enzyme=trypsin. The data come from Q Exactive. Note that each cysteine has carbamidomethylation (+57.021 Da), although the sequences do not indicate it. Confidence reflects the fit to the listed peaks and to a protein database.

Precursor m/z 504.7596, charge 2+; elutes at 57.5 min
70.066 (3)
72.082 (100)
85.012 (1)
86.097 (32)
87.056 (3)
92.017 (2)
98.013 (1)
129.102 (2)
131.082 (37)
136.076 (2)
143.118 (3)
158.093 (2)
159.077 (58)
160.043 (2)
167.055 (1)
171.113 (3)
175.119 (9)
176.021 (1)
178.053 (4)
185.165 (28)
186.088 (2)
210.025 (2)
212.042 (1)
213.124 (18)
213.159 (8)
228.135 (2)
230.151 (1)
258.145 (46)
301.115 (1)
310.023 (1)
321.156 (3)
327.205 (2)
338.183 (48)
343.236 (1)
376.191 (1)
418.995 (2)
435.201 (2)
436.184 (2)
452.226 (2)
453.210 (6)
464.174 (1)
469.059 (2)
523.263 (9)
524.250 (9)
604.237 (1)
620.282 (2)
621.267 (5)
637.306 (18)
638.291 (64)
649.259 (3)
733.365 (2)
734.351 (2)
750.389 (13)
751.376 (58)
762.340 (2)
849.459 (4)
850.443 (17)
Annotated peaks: y1 +R = 175.119 | y2 +Y = 338.183 | y3 +N[Deamidated] = 453.210 | y4 +A = 524.250 | y5 +N = 638.291 | y6 +I = 751.376 | y6++ = 376.191 | y7 +V = 850.443 | b2 +SA = 159.077 | b3 +V = 258.145 | y1-NH3 = 158.093 | y2-NH3 = 321.156 | y3-H2O = 435.201 | y3-NH3 = 436.184 | y5-NH3 = 621.267 | y6-NH3 = 734.351 | a2 = 131.082 | a3 = 230.151 | internal AV-CO = 143.118 | internal AV = 171.113 | internal VI-CO = 185.165 | internal NA = 186.088 | internal VI = 213.159 | internal IN = 228.135 | internal NAN[Deamidated] = 301.115 | internal VIN = 327.205 | immonium V = 72.082 | immonium L/I = 86.097 | immonium N = 87.056 | immonium Y = 136.076
Match: SAVINAN[Deamidated]YR
Match probability: 98%
Runners-up: nothing close
Mods: deamidation on N7; Molecular formula: C43H69N13O15; Monoisotopic mass: 1007.5036 Da; Precursor error: +1.0 ppm; Explained intensity: 85%; Bonds covered: 7 of 8; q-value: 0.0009; Measured neutral mass: 1007.505 Da; Residues whose order the peaks leave open: S1-A2